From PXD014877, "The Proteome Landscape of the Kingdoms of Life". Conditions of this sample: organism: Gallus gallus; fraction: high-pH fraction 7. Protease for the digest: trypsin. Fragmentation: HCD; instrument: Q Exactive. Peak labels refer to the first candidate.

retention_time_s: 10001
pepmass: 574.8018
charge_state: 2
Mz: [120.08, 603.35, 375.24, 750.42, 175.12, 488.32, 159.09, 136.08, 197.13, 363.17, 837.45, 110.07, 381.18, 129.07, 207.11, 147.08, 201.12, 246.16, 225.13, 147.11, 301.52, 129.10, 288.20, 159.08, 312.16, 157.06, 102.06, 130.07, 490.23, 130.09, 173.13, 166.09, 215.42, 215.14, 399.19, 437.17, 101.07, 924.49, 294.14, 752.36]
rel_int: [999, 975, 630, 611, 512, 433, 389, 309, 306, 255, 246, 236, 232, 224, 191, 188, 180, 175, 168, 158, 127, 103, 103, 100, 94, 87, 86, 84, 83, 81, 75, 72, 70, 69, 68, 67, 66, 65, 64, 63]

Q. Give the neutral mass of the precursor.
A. Using (m/z − 1.00728) × 2, the mass is 1147.589 Da.

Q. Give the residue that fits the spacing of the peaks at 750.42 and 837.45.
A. Gap of 87.03 observed, consistent with residue mass 87.03 for serine (S).

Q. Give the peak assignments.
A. 175.12 -> y1 | 288.20 -> y2 | 375.24 -> y3 | 488.32 -> y4 | 603.35 -> y5 | 750.42 -> y6 | 837.45 -> y7 | 924.49 -> y8 | 225.13 -> b2 | 312.16 -> b3 | 399.19 -> b4 | 207.11 -> b2-H2O | 294.14 -> b3-H2O | 381.18 -> b4-H2O | 197.13 -> a2 | 173.13 -> int LS-CO | 201.12 -> int LS | 437.17 -> int SSFD | 101.07 -> Q immonium | 120.08 -> F immonium

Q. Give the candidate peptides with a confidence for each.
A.
#1 (pyro)-QLSSFDISLR	0.99

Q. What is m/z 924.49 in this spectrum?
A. The peak at m/z 924.49 belongs to y8, i.e. the last 8 residues (SSFDISLR), charge 1+.

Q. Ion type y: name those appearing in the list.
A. y1, y2, y3, y4, y5, y6, y7 and y8.

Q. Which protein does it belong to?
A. phosphatidylinositol-3,4,5-trisphosphate 5-phosphatase (INPPL1A, A0A8V0X4G9, Gallus gallus), residues 184 to 193.

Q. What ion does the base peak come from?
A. The ion at m/z 120.08 is F immonium, corresponding to the immonium ion of phenylalanine.